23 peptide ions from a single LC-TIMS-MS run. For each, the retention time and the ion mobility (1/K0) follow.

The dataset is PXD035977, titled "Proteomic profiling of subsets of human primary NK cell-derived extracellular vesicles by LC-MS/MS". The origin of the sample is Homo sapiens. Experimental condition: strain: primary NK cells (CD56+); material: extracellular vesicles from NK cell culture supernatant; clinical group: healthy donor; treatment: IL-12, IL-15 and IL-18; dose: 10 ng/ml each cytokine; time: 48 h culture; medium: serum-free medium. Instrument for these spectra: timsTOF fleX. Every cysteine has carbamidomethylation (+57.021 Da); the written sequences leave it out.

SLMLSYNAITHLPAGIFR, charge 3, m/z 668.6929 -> 1/K0 0.969, RT 48.2 min
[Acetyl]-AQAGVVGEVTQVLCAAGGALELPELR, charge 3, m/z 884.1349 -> 1/K0 1.180, RT 65.5 min
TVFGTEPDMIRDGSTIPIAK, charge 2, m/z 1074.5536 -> 1/K0 1.275, RT 33.4 min
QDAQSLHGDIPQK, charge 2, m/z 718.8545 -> 1/K0 1.005, RT 10.2 min
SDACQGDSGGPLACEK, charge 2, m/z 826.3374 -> 1/K0 1.036, RT 11.0 min
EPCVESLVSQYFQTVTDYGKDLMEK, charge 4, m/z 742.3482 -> 1/K0 0.981, RT 60.9 min
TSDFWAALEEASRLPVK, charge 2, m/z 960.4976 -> 1/K0 1.249, RT 48.2 min
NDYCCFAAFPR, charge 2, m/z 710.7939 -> 1/K0 0.973, RT 28.0 min
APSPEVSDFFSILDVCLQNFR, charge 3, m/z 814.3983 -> 1/K0 1.043, RT 63.4 min
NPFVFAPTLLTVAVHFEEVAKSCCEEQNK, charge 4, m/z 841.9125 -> 1/K0 1.067, RT 59.0 min
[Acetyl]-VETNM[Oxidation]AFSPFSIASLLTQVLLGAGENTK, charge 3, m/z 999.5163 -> 1/K0 1.167, RT 65.8 min
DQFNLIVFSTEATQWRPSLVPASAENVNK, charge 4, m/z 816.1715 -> 1/K0 1.079, RT 55.1 min
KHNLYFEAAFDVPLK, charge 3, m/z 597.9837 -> 1/K0 0.877, RT 32.1 min
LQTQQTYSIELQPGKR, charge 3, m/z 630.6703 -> 1/K0 0.925, RT 19.1 min
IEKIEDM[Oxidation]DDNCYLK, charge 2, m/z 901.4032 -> 1/K0 1.120, RT 16.9 min
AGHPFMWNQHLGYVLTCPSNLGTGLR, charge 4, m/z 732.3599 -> 1/K0 0.974, RT 38.2 min
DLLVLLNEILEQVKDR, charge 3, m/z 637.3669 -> 1/K0 0.919, RT 65.3 min
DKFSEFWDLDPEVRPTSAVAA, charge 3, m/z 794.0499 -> 1/K0 0.939, RT 45.3 min
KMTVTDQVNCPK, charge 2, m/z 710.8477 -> 1/K0 0.988, RT 9.9 min
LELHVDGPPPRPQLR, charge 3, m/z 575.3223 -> 1/K0 0.897, RT 21.6 min
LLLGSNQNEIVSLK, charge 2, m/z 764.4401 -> 1/K0 1.050, RT 32.7 min
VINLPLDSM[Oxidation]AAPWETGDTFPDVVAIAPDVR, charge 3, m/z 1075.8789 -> 1/K0 1.231, RT 57.9 min
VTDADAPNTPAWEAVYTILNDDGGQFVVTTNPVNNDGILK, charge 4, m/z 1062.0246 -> 1/K0 1.208, RT 61.7 min